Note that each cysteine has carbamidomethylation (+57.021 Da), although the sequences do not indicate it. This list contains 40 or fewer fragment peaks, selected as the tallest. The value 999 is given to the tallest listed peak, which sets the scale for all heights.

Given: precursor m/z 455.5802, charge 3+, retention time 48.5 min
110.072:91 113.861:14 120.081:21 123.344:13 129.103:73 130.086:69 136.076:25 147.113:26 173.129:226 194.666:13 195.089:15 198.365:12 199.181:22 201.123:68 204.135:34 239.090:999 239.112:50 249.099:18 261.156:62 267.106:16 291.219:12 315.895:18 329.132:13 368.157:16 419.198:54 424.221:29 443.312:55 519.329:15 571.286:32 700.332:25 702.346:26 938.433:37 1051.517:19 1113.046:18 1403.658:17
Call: LSLLTHEFYGGK (99%)
Mods: none; Calculated monoisotopic mass: 1363.7136 Da; Protein: Malate dehydrogenase (Oxaloacetate-decarboxylating) (HMPREF9195_00503, A0AA87NTG2); Residues: 35-46; Order not fixed by the main ion series: L1-S2
Identified fragments: [(173.129, "a(2)"), (110.072, "immonium H"), (129.103, "y(1)-18"), (130.086, "y(1)-17"), (201.123, "b(2)"), (261.156, "y(3)"), (419.198, "y(7)^2"), (938.433, "y(8)"), (204.135, "y(2)"), (571.286, "y(5)"), (424.221, "y(4)"), (147.113, "y(1)"), (136.076, "immonium Y"), (700.332, "y(6)"), (120.081, "immonium F"), (1051.517, "y(9)"), (368.157, "internal THE")]

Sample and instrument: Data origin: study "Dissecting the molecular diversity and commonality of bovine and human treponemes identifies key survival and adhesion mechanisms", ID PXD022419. The sample: material: cell pellet. Digested with trypsin. Instrument of acquisition: Q Exactive.